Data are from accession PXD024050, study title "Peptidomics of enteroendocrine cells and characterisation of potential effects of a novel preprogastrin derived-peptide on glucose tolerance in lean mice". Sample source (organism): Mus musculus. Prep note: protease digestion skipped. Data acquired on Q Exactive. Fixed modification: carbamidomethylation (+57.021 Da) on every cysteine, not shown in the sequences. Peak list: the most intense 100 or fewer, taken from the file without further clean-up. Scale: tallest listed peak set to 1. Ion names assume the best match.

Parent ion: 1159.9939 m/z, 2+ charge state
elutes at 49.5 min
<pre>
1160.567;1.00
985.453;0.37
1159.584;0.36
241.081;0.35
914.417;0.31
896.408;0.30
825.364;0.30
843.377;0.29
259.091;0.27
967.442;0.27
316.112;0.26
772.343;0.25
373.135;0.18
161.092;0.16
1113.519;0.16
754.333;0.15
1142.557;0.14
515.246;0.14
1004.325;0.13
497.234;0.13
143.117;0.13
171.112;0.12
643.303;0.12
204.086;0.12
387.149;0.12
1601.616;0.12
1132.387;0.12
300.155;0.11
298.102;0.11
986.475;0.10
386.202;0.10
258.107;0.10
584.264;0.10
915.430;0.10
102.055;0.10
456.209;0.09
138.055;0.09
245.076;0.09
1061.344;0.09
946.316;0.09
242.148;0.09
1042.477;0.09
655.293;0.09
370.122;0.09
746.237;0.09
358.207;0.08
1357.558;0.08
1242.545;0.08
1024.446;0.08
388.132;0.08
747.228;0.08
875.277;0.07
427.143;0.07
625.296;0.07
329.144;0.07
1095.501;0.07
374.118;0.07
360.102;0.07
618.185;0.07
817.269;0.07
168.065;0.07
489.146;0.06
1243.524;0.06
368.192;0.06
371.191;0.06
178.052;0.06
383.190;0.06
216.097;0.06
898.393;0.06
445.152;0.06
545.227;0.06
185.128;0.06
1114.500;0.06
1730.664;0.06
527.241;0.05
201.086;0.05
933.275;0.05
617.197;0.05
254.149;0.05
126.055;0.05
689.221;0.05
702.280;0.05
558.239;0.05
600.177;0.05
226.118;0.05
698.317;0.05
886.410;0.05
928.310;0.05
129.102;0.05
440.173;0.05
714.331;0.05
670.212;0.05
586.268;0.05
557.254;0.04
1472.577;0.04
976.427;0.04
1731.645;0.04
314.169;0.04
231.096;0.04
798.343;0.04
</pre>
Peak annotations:
161.092 → y2
216.097 → b3
386.202 → b5
515.246 → b6
643.303 → b7
772.343 → b8
843.377 → b9
914.417 → b10
985.453 → b11
1042.477 → b12
1113.519 → b13
1242.545 → b14
368.192 → b5-H2O
497.234 → b6-H2O
625.296 → b7-H2O
754.333 → b8-H2O
825.364 → b9-H2O
896.408 → b10-H2O
967.442 → b11-H2O
1095.501 → b13-H2O
358.207 → a5
242.148 → internal-AGL
258.107 → internal-GAE
298.102 → internal-AED-H2O
300.155 → internal-GLE
316.112 → internal-AED
329.144 → internal-QEA
360.102 → internal-EDD
370.122 → internal-EEE-H2O
371.191 → internal-LEQ
373.135 → internal-GAED
374.118 → internal-DEE
387.149 → internal-EQE
388.132 → internal-EEE
445.152 → internal-EEEG
489.146 → internal-EDDE
102.055 → imm(E)
Candidates:
1. SGAGLEQEAAAGAEDDEEEEGIAA - 0.99
Chemical formula: C92H143N25O45
Theoretical neutral mass: 2317.9670 Da
Protein: Heterogeneous nuclear ribonucleoprotein U (Hnrnpu, Q8VEK3)
Protein positions: 69-92
Species: Mus musculus
Precursor neutral mass: 2317.973 Da
Residues whose order the peaks leave open: S1-A3, G4-L5, D15-I22